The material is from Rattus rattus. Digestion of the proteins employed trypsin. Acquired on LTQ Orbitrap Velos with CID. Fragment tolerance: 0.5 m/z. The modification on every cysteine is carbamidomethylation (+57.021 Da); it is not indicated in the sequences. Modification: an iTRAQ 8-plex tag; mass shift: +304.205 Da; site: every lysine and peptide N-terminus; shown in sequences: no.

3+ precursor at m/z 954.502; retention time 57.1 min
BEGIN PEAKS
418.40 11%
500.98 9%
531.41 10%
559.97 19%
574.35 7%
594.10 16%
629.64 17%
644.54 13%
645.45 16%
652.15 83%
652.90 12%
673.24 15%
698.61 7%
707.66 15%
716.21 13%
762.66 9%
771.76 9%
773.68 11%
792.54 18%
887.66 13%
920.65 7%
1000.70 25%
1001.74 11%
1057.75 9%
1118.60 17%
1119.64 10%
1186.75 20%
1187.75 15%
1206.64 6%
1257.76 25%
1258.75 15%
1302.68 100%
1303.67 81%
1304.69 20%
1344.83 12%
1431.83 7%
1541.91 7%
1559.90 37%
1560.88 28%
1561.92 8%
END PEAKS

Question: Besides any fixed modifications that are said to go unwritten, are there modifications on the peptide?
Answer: The answer is no.

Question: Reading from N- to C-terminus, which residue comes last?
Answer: Arginine [R].

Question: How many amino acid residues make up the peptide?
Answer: 24 residues long.

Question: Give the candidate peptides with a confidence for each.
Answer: ILLENLGEASSQPSPTQFAQEAAR - 0.99

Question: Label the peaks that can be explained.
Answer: 574.35 y5; 645.45 y6; 792.54 y7; 920.65 y8; 1118.60 y10; 559.97 y10 2+; 1302.68 y12; 652.15 y12 2+; 716.21 y13 2+; 418.40 b1; 531.41 b2; 644.54 b3; 773.68 b4; 887.66 b5; 1000.70 b6; 500.98 b6 2+; 1057.75 b7; 1186.75 b8; 594.10 b8 2+; 1257.76 b9; 629.64 b9 2+; 1344.83 b10; 1431.83 b11; 1559.90 b12; 1541.91 b12-H2O; 771.76 b12-H2O 2+; 1001.74 b6 13C; 1119.64 y10 13C; 1187.75 b8 13C; 1258.75 b9 13C; 1303.67 y12 13C; 1560.88 b12 13C

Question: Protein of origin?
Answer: Vacuolar protein sorting 13 homolog C (Vps13c, A0A8I5ZMR7, Rattus norvegicus), residues 1855 to 1878.

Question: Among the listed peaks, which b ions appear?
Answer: b1, b2, b3, b4, b5, b6, b7, b8, b9, b10, b11 and b12.

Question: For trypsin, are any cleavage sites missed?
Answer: No missed cleavages.